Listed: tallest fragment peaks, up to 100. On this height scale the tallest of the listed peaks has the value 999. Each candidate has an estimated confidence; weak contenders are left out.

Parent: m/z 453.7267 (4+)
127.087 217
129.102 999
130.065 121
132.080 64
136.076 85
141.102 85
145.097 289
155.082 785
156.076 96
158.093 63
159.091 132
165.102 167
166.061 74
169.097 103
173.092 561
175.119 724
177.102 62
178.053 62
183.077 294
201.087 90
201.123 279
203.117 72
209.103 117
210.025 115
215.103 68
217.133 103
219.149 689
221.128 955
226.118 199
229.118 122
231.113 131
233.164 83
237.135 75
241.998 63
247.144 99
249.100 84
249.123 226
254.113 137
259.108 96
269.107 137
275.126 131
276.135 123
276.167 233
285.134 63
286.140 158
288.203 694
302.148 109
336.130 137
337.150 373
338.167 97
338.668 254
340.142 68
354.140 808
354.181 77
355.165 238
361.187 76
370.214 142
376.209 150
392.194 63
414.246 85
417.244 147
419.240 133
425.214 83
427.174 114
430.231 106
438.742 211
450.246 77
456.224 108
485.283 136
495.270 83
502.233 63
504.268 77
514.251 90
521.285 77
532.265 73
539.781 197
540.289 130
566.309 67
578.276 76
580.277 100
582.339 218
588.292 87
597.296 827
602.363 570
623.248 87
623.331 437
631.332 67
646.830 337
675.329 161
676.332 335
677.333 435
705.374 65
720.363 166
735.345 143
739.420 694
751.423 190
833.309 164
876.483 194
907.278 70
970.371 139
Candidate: EAATFVDAMHHGKELR (99%)
Modifications: none
Calculated monoisotopic mass: 1810.8785 Da
Precursor mass error: -0.4 ppm
Protein match: Pentacotripeptide-repeat region of PRORP domain-containing protein (LtaPh_2904451, A0A640KL19)
Position in protein: 103-118
Ions assigned:
y1-17 158.093
a2 173.092
y1 175.119
b2-18 183.077
b2 201.087
y6^3 247.144
b3-18 254.113
internal-VDA 286.140
y2 288.203
internal-AMH 340.142
b4-18 355.165
y6^2 370.214
y3 417.244
y7-17^2 430.231
y7^2 438.742
b5-18 502.233
y8^2 504.268
y9^2 539.781
y10-18^2 588.292
y10^2 597.296
y5 602.363
y11^2 646.830
y12^2 720.363
y6 739.420
y7 876.483

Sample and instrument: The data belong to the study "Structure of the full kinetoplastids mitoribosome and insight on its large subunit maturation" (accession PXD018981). The study covers Leishmania tarentolae and Trypanosoma cruzi cruzi. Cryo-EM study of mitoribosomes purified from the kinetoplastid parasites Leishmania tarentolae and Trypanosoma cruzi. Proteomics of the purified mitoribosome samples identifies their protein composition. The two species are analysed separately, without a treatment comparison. The protease used was trypsin. Fragmentation: HCD; instrument: Q Exactive.